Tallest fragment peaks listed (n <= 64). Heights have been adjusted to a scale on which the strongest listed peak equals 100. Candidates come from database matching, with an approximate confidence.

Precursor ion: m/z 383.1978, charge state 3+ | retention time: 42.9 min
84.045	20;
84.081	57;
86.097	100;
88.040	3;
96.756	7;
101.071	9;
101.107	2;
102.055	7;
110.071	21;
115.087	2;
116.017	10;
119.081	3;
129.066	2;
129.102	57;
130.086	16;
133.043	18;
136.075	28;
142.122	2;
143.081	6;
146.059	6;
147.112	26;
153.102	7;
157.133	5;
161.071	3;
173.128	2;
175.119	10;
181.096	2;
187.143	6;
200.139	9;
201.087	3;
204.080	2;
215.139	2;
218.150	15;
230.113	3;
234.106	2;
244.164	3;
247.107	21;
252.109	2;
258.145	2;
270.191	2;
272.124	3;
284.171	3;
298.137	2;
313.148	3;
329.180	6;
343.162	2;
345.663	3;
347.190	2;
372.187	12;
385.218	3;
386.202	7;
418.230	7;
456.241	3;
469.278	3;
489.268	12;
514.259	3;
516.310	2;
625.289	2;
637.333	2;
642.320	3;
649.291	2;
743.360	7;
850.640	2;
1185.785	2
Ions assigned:
84.045 imm(E-H2O)
84.081 imm(K-NH3)
86.097 imm(L/I)
88.040 imm(D)
101.107 imm(K)
102.055 imm(E)
129.102 y(1)-H2O+
130.086 y(1)-NH3+
133.043 imm(C(cam))
147.112 y(1)+
200.139 b(2)+
218.150 y(2)+
272.124 int. AAE
329.180 y(3)-H2O+
343.162 int. AAEA
347.190 y(3)+
386.202 b(4)+
418.230 y(4)+
489.268 y(5)+
649.291 y(6)+
Assignment: AKADLC[+57.0215]AAEAK
Est. probability: 0.99
Modified residues: carbamidomethylation on C6; Elemental formula: C47H82N14O17S; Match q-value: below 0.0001; Protein: TNFR-Cys domain-containing protein (TRIADDRAFT_51343, B3RIJ8); Protein positions: 6353-6363

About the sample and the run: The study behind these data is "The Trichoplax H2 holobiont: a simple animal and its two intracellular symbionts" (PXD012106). The biological source of the sample is Trichoplax sp. H2. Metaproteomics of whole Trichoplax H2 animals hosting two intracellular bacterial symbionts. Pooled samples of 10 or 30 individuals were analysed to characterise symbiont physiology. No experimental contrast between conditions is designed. Sample details: material: whole animals. The sample was digested using trypsin. The measurements used Q Exactive as the mass spectrometer and HCD for fragmentation.